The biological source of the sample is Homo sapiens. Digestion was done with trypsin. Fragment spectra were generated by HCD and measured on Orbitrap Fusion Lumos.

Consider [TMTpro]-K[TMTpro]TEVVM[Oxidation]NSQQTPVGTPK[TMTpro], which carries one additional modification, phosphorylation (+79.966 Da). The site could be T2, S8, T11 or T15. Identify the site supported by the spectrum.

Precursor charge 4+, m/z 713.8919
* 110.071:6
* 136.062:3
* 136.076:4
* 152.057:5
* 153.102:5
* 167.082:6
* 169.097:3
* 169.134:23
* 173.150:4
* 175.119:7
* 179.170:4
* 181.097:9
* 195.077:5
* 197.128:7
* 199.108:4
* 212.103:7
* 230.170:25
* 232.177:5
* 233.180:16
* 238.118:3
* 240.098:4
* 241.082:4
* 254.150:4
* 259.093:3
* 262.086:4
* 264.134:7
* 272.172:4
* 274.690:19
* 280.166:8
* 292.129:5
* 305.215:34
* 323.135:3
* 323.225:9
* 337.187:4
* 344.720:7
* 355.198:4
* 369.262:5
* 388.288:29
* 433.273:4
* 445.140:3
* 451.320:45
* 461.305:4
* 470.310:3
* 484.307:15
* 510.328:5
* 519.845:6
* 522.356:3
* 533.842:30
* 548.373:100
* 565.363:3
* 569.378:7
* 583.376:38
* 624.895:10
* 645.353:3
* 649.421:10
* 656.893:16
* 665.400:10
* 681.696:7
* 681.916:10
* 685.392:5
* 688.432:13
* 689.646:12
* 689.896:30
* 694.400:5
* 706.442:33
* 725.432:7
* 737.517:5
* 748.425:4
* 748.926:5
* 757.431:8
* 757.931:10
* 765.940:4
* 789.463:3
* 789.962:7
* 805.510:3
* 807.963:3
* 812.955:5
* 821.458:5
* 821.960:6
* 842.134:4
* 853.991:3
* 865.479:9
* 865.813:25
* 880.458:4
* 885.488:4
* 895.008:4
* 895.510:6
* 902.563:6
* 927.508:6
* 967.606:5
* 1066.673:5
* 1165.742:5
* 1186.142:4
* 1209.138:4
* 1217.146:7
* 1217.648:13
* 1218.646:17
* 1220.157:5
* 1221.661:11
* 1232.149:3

T11 is the site: [TMTpro]-K[TMTpro]TEVVM[Oxidation]NSQQT[Phospho]PVGTPK[TMTpro]. Checked against b8++ at 757.431, b9++ at 821.458 and b10++ at 885.488: T11 fits, no fit for S8. T11 accounts for y3 at 649.421, y4 at 706.442 and y6 at 902.563, which T15 cannot do. b4++ at 533.842, b5++ at 583.376 and b6++ at 656.893: consistent with T11, not with T2.

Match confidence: near certain, 99%
Peaks accounted for: [(169.134, "internal-PV-CO"), (181.097, "internal-TP-H2O"), (197.128, "internal-PV"), (199.108, "internal-TP"), (254.150, "internal-PVG"), (262.086, "internal-M[Oxidation]N"), (274.690, "y2++"), (305.215, "intact tag"), (344.720, "y4-H2O++"), (355.198, "internal-PVGT"), (369.262, "b1++"), (451.320, "y1"), (484.307, "b3++"), (533.842, "b4++"), (548.373, "y2"), (583.376, "b5++"), (649.421, "y3"), (656.893, "b6++"), (688.432, "y4-H2O"), (706.442, "y4"), (737.517, "b1"), (748.425, "b8-H2O++"), (748.926, "b8-H2O++ isotope"), (757.431, "b8++"), (757.931, "b8++ isotope"), (805.510, "y5"), (812.955, "b9-NH3++"), (821.458, "b9++"), (821.960, "b9++ isotope"), (885.488, "b10++"), (902.563, "y6"), (967.606, "b3"), (1066.673, "b4"), (1165.742, "b5")]